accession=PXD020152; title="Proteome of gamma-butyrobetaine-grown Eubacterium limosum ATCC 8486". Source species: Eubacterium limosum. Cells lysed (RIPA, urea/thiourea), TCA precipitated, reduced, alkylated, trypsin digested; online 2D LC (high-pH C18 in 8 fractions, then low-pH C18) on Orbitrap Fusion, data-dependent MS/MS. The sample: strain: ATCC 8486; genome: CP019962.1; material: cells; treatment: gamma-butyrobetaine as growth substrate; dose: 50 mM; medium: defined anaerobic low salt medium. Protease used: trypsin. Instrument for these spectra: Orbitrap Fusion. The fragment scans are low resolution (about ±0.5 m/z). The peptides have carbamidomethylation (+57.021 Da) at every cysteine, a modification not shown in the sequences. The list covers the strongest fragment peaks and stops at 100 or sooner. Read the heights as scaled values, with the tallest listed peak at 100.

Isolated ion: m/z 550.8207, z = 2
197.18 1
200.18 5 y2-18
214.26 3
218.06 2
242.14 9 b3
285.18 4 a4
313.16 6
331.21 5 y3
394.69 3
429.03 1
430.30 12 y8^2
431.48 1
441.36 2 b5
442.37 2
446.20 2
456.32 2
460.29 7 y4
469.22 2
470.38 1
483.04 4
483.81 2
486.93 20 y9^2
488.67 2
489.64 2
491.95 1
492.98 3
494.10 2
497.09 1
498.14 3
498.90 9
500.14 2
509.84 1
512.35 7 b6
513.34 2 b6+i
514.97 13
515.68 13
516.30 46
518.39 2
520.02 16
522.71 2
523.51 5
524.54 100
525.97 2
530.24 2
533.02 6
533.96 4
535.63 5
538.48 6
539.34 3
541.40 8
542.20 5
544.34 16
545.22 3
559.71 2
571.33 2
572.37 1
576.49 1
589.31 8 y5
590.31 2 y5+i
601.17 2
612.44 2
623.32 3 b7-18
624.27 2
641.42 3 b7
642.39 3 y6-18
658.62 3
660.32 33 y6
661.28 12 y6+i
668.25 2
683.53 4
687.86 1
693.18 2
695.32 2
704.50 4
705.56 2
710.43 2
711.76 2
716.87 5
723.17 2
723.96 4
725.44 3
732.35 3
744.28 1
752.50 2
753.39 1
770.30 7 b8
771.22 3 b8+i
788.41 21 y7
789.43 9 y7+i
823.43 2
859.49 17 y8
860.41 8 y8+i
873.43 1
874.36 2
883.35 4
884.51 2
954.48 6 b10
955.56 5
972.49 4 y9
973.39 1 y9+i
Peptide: GAIAKAEELAK, 99%
PTMs: none; Molecular formula: C48H85N13O16; Theoretical neutral mass: 1099.6237 Da; Precursor mass error: +2.8 ppm; Share of listed intensity explained: 35%; Cleavages seen: 8 of 10; Precursor neutral mass: 1099.627 Da